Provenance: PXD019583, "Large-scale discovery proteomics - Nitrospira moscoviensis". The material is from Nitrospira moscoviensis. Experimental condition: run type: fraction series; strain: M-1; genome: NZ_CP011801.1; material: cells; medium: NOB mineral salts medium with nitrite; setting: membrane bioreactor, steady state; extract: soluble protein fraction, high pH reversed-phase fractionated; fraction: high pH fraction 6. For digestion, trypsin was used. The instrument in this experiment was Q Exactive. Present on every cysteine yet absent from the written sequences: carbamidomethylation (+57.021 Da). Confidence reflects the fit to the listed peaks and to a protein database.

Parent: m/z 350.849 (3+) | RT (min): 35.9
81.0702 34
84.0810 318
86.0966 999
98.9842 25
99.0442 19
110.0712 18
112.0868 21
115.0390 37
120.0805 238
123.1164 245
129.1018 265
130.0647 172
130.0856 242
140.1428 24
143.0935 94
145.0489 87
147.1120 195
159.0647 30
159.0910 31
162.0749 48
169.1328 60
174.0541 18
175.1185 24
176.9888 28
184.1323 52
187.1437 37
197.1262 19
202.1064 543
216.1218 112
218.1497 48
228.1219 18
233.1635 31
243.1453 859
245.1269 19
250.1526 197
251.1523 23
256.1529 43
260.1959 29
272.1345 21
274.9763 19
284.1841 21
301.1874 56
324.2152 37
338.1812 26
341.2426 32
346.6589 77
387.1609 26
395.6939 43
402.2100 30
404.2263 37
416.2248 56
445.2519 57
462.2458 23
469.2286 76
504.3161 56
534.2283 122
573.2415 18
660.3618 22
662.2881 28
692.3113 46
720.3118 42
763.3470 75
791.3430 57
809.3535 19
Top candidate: IFDRDWAK (confident)
Modified residues: none
Elemental formula: C49H71N13O13
Calculated mass: 1049.5294 Da
Share of listed intensity explained: 56%
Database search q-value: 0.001
Species: Nitrospira moscoviensis
Measured neutral mass: 1049.525 Da
Matched peaks: 86.0966: Imm-L/I | 243.1453: b2-H2O | 84.0810: Imm-K-NH3 | 129.1018: y1-H2O | 130.0856: y1-NH3 | 120.0805: Imm-F | 147.1120: y1 | 534.2283: FDRD internal | 469.2286: y7++ | 218.1497: y2 | 395.6939: y6++ | 404.2263: y3 | 159.0910: Imm-W | 233.1635: a2 | 338.1812: y5++ | 387.1609: DRD internal | 272.1345: DR internal | 112.0868: Imm-R-NH3 | 573.2415: DRDW internal